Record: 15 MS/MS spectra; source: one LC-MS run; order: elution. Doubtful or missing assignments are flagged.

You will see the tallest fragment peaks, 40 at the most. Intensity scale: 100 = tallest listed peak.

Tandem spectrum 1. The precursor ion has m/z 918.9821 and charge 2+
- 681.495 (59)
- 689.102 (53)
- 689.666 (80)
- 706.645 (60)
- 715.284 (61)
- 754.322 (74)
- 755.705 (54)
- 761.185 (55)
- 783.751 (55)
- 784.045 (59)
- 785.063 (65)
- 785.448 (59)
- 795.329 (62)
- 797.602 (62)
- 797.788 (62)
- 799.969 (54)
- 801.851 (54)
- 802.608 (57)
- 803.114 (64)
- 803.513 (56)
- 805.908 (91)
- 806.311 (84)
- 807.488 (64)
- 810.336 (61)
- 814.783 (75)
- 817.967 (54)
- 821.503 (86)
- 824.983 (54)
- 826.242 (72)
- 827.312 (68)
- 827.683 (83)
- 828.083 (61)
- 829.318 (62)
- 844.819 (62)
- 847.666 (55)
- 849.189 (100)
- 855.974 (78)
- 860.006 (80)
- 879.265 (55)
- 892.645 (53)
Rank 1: WDLVDEDRRYLLSR with an M+1 precursor (about even)
Peak labels: 807.488 = y6

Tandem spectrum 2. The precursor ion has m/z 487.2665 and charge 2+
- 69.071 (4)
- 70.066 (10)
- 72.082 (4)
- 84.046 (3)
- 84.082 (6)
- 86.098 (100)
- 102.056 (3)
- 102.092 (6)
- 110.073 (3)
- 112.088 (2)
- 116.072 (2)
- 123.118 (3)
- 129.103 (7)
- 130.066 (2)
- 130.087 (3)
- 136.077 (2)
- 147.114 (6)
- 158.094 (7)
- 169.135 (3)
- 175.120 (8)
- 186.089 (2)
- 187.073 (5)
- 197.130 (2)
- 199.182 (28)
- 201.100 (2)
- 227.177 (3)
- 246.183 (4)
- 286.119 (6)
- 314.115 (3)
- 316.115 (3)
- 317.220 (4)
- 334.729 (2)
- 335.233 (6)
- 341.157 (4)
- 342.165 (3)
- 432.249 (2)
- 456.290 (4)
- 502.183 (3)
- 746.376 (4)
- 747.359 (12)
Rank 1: IIGQ[Deamidated]EDAVK (more likely than not)
Peak labels: 147.114 = y1 +K | 246.183 = y2 +V | 317.220 = y3 +A | 432.249 = y4 +D | 747.359 = y7 +GQ[Deamidated]E | 227.177 = b2 +II | 129.103 = y1-H2O | 130.087 = y1-NH3 | 199.182 = a2 | 187.073 = int. GQ[Deamidated] | 316.115 = int. GQ[Deamidated]E | 72.082 = Imm-V | 84.046 = Imm-E-H2O | 84.082 = Imm-K-NH3 | 86.098 = Imm-L/I | 102.056 = Imm-E

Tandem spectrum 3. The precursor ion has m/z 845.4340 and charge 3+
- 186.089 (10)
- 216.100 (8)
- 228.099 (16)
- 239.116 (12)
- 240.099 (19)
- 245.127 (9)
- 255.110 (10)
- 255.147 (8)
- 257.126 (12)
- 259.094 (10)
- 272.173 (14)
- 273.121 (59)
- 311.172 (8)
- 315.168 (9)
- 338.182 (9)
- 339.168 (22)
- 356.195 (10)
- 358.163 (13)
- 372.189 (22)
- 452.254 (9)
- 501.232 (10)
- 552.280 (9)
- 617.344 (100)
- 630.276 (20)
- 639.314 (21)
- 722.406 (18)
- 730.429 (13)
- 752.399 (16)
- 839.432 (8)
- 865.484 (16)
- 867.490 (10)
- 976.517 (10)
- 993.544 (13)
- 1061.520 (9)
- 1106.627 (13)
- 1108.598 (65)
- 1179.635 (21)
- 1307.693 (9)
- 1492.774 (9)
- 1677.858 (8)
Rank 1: no peptide assigned

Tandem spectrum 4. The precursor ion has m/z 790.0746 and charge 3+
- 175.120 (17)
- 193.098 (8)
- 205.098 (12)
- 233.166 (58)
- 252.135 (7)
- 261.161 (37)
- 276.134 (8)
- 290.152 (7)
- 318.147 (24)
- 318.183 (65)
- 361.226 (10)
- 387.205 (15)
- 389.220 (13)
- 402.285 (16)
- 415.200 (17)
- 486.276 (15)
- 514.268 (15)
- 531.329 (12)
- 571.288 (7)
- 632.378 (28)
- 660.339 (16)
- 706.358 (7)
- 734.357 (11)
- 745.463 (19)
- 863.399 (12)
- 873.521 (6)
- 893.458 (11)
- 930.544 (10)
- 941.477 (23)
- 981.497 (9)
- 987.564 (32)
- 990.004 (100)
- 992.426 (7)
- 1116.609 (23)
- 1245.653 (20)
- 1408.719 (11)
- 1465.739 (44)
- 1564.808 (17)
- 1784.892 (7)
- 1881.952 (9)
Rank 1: LFGAPPGYVGYEEGGQLTEKVR with an M+1 precursor (almost certain)
Mods: none
Calculated monoisotopic mass: 2366.1907 Da
Peak labels: 175.120 = y1 +R | 402.285 = y3 +KV | 531.329 = y4 +E | 632.378 = y5 +T | 745.463 = y6 +L | 873.521 = y7 +Q | 930.544 = y8 +G | 987.564 = y9 +G | 1116.609 = y10 +E | 1245.653 = y11 +E | 1408.719 = y12 +Y | 1465.739 = y13 +G | 1564.808 = y14 +V | 1784.892 = y16 +GY | 1881.952 = y17 +P | 941.477 = y17 2+ | 990.004 = y18 2+ +P | 261.161 = b2 +LF | 318.183 = b3 +G | 389.220 = b4 +A | 486.276 = b5 +P | 981.497 = y18-NH3 2+ | 233.166 = a2 | 361.226 = a4 | 205.098 = int. FG | 252.135 = int. PPG | 276.134 = int. FGA | 318.147 = int. PGY | 415.200 = int. PPGY | 514.268 = int. PPGYV | 571.288 = int. PPGYVG

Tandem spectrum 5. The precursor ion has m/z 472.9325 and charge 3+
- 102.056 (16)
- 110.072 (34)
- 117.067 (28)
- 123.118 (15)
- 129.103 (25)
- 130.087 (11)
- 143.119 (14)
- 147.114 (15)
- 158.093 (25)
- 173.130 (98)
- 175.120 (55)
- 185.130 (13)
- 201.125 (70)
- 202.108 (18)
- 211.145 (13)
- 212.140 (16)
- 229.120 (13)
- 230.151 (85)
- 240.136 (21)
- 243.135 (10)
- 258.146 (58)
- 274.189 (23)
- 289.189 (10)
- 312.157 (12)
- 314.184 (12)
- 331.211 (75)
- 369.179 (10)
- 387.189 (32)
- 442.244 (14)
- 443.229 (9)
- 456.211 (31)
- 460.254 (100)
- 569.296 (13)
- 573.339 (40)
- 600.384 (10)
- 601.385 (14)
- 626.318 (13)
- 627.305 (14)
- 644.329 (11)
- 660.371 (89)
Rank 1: [Carbamidomethyl]-SLESLGISLEGVR (more likely than not)
Peak labels: 175.120 = y1 +R | 274.189 = y2 +V | 331.211 = y3 +G | 460.254 = y4 +E | 573.339 = y5 +L | 660.371 = y6 +S | 258.146 = b2 +[Carbamidomethyl]-SL | 387.189 = b3 +E | 644.329 = b6 +SLG | 158.093 = y1-NH3 | 314.184 = y3-NH3 | 442.244 = y4-H2O | 443.229 = y4-NH3 | 240.136 = b2-H2O | 369.179 = b3-H2O | 456.211 = b4-H2O | 569.296 = b5-H2O | 626.318 = b6-H2O | 117.067 = a1 | 230.151 = a2 | 173.130 = int. SL-CO | 201.125 = int. SL | 243.135 = int. LE | 102.056 = Imm-E

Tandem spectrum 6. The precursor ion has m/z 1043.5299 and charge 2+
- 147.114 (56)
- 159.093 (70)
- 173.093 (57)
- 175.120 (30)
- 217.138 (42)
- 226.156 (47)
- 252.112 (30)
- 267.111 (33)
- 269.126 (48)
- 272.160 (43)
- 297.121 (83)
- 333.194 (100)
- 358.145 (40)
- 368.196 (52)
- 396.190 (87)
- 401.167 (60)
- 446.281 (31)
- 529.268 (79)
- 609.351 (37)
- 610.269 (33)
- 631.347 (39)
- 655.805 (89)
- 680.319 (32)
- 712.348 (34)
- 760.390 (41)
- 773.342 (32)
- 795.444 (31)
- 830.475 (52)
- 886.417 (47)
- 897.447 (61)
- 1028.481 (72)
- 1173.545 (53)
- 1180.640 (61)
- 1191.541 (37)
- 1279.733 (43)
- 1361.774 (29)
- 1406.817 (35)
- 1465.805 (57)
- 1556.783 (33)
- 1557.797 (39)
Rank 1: KPTSDPMEAAYVSVYLWK with an M+1 precursor (almost certain)
Mods: none
Calculated monoisotopic mass: 2084.0289 Da
Peak labels: 147.114 = y1 +K | 333.194 = y2 +W | 446.281 = y3 +L | 609.351 = y4 +Y | 795.444 = y6 +SV | 1556.783 = y13 | 226.156 = b2 +KP | 529.268 = b5 +TSD | 886.417 = b8 +PME | 1028.481 = b10 +AA | 1191.541 = b11 +Y | 1173.545 = b11-H2O | 680.319 = b13-H2O 2+ | 358.145 = int. PME | 401.167 = int. PTSD | 159.093 = Imm-W | 1557.797 = y13 M+1

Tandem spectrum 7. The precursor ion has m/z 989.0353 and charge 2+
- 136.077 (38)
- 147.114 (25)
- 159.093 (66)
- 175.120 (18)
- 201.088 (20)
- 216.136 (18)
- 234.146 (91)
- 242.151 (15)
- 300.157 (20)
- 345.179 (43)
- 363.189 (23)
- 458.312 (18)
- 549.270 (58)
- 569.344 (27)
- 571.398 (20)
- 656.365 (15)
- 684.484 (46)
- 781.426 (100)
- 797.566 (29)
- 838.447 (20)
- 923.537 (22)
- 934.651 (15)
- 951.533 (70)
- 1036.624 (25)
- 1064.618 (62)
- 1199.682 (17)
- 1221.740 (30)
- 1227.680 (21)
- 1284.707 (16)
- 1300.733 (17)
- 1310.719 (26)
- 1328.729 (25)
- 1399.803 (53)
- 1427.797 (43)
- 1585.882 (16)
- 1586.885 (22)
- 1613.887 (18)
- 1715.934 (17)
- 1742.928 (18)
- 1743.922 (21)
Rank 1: IGEIRPDGLIYTVWESK with an M+1 precursor (almost certain)
Mods: none
Calculated monoisotopic mass: 1975.0415 Da
Peak labels: 147.114 = y1 +K | 234.146 = y2 +S | 363.189 = y3 +E | 549.270 = y4 +W | 300.157 = b3 +IGE | 569.344 = b5 +IR | 781.426 = b7 +PD | 838.447 = b8 +G | 951.533 = b9 +L | 1064.618 = b10 +I | 1227.680 = b11 +Y | 1328.729 = b12 +T | 1427.797 = b13 +V | 1613.887 = b14 +W | 1742.928 = b15 +E | 216.136 = y2-H2O | 345.179 = y3-H2O | 1310.719 = b12-H2O | 923.537 = a9 | 1036.624 = a10 | 1199.682 = a11 | 1300.733 = a12 | 1399.803 = a13 | 1585.882 = a14 | 136.077 = Imm-Y | 159.093 = Imm-W | 1586.885 = a14 M+1 | 1743.922 = b15 M+1

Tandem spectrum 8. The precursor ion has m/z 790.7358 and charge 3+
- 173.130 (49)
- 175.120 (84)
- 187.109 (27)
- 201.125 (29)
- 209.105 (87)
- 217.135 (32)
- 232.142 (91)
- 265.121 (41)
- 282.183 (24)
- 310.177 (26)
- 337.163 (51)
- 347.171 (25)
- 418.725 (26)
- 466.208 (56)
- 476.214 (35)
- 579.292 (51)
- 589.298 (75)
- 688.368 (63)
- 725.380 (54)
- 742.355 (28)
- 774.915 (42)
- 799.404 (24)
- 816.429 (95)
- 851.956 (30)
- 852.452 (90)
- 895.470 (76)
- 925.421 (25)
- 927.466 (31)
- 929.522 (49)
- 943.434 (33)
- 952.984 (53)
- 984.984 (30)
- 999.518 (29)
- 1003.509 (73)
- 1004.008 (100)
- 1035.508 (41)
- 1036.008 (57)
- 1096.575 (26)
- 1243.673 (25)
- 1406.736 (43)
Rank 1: VSITDSAM[Oxidation]VAAATLADRYINDR with an M+1 precursor (highly likely)
Mods: oxidation on M8
Calculated monoisotopic mass: 2368.1693 Da
Peak labels: 175.120 = y1 +R | 418.725 = y6 2+ | 725.380 = y13 2+ | 774.915 = y14 2+ +V | 927.466 = y17 2+ +SAM[Oxidation] | 984.984 = y18 2+ +D | 1035.508 = y19 2+ +T | 187.109 = b2 +VS | 895.470 = y17-CH4SO 2+ | 952.984 = y18-CH4SO 2+ | 1003.509 = y19-CH4SO 2+ | 282.183 = b3-H2O | 1004.008 = y19-CH4SO 2+ M+1 | 1036.008 = y19 2+ M+1

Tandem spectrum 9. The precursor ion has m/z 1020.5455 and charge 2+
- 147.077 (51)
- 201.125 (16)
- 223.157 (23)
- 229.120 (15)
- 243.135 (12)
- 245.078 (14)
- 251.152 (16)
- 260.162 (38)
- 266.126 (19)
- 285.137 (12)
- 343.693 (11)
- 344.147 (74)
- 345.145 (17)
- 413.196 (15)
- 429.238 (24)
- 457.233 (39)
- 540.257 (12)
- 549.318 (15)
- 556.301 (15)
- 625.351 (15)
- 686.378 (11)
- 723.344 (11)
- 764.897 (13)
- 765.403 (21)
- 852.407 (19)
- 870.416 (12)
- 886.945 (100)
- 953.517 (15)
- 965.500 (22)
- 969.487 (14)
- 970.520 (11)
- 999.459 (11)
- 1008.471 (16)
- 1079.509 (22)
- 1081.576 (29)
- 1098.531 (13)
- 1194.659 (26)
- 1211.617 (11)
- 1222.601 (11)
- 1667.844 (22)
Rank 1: IDDIIVFHQLTQDEIIQ (almost certain)
Mods: none
Calculated monoisotopic mass: 2039.0575 Da
Peak labels: 147.077 = y1 +Q | 260.162 = y2 +I | 229.120 = b2 +ID | 344.147 = b3 +D | 457.233 = b4 +I | 953.517 = b8 | 1081.576 = b9 +Q | 1194.659 = b10 +L | 1667.844 = b14 | 243.135 = y2-NH3 | 201.125 = a2 | 429.238 = a4 | 345.145 = int. TQD | 413.196 = int. FHQ

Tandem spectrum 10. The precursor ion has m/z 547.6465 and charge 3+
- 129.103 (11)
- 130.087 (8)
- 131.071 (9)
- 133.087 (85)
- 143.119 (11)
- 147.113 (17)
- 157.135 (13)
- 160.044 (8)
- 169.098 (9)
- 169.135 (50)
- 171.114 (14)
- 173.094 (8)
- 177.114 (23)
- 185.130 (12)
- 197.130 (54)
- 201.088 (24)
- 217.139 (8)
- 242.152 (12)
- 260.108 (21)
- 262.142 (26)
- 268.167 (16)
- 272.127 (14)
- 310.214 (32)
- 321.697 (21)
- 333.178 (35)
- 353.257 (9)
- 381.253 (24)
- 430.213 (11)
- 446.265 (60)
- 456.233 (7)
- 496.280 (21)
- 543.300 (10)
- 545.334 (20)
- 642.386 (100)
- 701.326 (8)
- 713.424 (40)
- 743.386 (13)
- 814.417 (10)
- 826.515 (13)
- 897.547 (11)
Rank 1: AGMIGLAEALAPVLADK with an M+1 precursor (almost certain)
Mods: none
Calculated monoisotopic mass: 1638.9015 Da
Peak labels: 147.113 = y1 +K | 262.142 = y2 +D | 333.178 = y3 +A | 446.265 = y4 +L | 545.334 = y5 +V | 642.386 = y6 +P | 321.697 = y6 2+ | 713.424 = y7 +A | 826.515 = y8 +L | 897.547 = y9 +A | 260.108 = b3 +AGM | 430.213 = b5 +IG | 543.300 = b6 +L | 743.386 = b8 +AE | 814.417 = b9 +A | 129.103 = y1-H2O | 130.087 = y1-NH3 | 143.119 = int. IG-CO | 157.135 = int. LA-CO | 169.098 = int. AP | 169.135 = int. PV-CO | 171.114 = int. IG | 173.094 = int. AE-CO | 185.130 = int. LA | 197.130 = int. PV | 201.088 = int. AE | 242.152 = int. GLA | 268.167 = int. APV | 272.127 = int. AEA | 310.214 = int. PVL | 381.253 = int. LAPV | 496.280 = int. PVLAD

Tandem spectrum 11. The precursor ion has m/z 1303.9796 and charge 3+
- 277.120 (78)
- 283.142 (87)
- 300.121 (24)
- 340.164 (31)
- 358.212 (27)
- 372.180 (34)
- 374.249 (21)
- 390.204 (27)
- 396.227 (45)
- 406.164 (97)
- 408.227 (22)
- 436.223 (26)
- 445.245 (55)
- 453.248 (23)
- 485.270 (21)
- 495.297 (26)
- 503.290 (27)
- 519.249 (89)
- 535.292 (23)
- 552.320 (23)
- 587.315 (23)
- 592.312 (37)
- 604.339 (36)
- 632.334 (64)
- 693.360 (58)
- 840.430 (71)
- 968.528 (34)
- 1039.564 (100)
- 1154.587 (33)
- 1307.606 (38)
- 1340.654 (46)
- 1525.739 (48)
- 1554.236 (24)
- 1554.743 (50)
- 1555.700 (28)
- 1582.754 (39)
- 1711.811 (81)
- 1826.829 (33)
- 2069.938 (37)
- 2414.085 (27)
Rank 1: ILFEEIGPGQLVTVDVEGWDGEGQGEDAKFTFSGGPK with an M+1 precursor (almost certain)
Mods: none
Calculated monoisotopic mass: 3907.8792 Da
Peak labels: 358.212 = y4 | 445.245 = y5 +S | 592.312 = y6 +F | 693.360 = y7 +T | 840.430 = y8 +F | 968.528 = y9 +K | 1039.564 = y10 +A | 1154.587 = y11 +D | 1340.654 = y13 +GE | 1525.739 = y15 +GQ | 1711.811 = y17 +GE | 1826.829 = y18 +D | 2069.938 = y20 +GW | 1554.236 = y30 2+ | 1582.754 = y31 2+ +G | 374.249 = b3 +ILF | 503.290 = b4 +E | 632.334 = b5 +E | 604.339 = a5 | 277.120 = int. FE | 283.142 = int. PGQ | 340.164 = int. GPGQ | 372.180 = int. EEI | 390.204 = int. LFE | 396.227 = int. PGQL | 406.164 = int. FEE | 495.297 = int. PGQLV | 519.249 = int. LFEE | 1554.743 = y30 2+ M+1

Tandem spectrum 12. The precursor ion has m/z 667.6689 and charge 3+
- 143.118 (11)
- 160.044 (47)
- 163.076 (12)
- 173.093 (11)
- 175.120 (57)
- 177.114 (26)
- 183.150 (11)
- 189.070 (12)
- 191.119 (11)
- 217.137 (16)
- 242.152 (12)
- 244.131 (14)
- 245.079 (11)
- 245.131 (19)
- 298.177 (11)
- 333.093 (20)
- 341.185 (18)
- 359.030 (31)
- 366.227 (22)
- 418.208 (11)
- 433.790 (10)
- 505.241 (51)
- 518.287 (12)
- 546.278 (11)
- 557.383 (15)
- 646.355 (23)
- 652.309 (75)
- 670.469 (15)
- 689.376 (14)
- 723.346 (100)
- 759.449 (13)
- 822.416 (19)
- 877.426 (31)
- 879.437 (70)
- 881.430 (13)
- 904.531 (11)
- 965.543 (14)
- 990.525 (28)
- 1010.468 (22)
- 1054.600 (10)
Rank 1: FPLSPFMGIMGVAFSQDR with an M+1 precursor (almost certain)
Mods: none
Calculated monoisotopic mass: 1998.9696 Da
Peak labels: 175.120 = y1 +R | 418.208 = y3 +QD | 505.241 = y4 +S | 652.309 = y5 +F | 723.346 = y6 +A | 822.416 = y7 +V | 879.437 = y8 +G | 245.131 = b2 +FP | 689.376 = b6 | 877.426 = b8 +MG | 990.525 = b9 +I | 217.137 = a2 | 189.070 = int. MG | 298.177 = int. PLS | 546.278 = int. PFMGI

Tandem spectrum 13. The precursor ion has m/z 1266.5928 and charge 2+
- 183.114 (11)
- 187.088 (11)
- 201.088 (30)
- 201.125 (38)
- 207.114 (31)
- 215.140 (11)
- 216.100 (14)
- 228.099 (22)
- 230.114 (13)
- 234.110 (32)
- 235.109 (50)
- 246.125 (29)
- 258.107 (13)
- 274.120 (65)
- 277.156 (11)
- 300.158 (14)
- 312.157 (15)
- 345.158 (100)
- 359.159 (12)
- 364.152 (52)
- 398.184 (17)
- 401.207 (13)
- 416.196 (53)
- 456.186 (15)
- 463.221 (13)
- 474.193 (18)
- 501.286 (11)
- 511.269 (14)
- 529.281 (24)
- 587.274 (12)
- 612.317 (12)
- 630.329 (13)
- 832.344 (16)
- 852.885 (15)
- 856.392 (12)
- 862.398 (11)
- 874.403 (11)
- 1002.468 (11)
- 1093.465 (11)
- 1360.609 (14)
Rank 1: SWAALTDEQTQEFNTIYAEVTGG with an M+1 precursor (highly likely)
Mods: none
Calculated monoisotopic mass: 2530.1500 Da
Peak labels: 234.110 = y3 +TGG | 274.120 = b2 +SW | 345.158 = b3 +A | 416.196 = b4 +A | 529.281 = b5 +L | 630.329 = b6 +T | 874.403 = b8 +DE | 1002.468 = b9 +Q | 1360.609 = b12 +TQE | 216.100 = y3-H2O | 398.184 = b4-H2O | 511.269 = b5-H2O | 612.317 = b6-H2O | 856.392 = b8-H2O | 246.125 = a2 | 501.286 = a5 | 183.114 = int. VT-H2O | 201.088 = int. AE | 201.125 = int. VT | 207.114 = int. YA-CO | 215.140 = int. LT | 230.114 = int. QT | 235.109 = int. YA | 277.156 = int. IY | 300.158 = int. AEV | 359.159 = int. EQT | 364.152 = int. YAE | 401.207 = int. ALTD | 463.221 = int. YAEV

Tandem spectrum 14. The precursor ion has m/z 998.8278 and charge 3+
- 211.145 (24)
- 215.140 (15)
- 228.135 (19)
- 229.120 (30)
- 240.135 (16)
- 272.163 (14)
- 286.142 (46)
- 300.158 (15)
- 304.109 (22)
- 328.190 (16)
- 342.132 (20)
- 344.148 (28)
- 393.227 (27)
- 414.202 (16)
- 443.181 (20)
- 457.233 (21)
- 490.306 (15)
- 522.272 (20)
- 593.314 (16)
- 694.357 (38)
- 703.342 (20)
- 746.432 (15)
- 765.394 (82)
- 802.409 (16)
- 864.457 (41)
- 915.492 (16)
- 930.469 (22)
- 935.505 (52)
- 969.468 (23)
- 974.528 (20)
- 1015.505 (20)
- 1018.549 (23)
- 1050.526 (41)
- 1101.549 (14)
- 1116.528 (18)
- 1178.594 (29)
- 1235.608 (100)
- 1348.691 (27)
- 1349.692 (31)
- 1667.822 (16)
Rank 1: DAVQPDETLFVLDAMIGQDAVATAEAFR with an M+1 precursor (almost certain)
Mods: none
Calculated monoisotopic mass: 2992.4488 Da
Peak labels: 393.227 = y3 +AFR | 522.272 = y4 +E | 593.314 = y5 +A | 694.357 = y6 +T | 765.394 = y7 +A | 864.457 = y8 +V | 935.505 = y9 +A | 1050.526 = y10 +D | 1178.594 = y11 +Q | 1235.608 = y12 +G | 1348.691 = y13 +I | 286.142 = b3 +DAV | 414.202 = b4 +Q | 969.468 = b9 | 1116.528 = b10 +F | 930.469 = y18-H2O 2+ | 215.140 = int. TL | 228.135 = int. VQ | 229.120 = int. LD | 272.163 = int. VAT | 300.158 = int. LDA | 328.190 = int. VLD | 342.132 = int. PDE | 443.181 = int. PDET | 1349.692 = y13 M+1

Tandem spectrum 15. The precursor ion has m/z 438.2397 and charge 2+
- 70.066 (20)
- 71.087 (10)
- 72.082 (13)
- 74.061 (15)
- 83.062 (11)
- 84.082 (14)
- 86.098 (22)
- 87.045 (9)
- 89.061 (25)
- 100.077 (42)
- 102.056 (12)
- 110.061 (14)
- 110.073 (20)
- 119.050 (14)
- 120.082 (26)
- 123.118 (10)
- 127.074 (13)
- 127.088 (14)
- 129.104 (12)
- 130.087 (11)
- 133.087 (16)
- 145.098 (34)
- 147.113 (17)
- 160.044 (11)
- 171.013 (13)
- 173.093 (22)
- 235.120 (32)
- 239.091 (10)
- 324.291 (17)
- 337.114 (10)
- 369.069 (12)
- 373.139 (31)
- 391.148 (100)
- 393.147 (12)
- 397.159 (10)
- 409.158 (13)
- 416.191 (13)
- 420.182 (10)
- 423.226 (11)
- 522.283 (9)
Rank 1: unidentified

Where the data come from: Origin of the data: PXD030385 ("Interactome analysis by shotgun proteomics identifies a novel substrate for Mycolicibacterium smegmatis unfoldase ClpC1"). The sample was sourced from Mycolicibacterium smegmatis MC2 155. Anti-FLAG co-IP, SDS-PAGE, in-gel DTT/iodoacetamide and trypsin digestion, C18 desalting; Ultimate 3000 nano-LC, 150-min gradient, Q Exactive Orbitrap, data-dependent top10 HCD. Digest: trypsin. The peptides were measured on Q Exactive.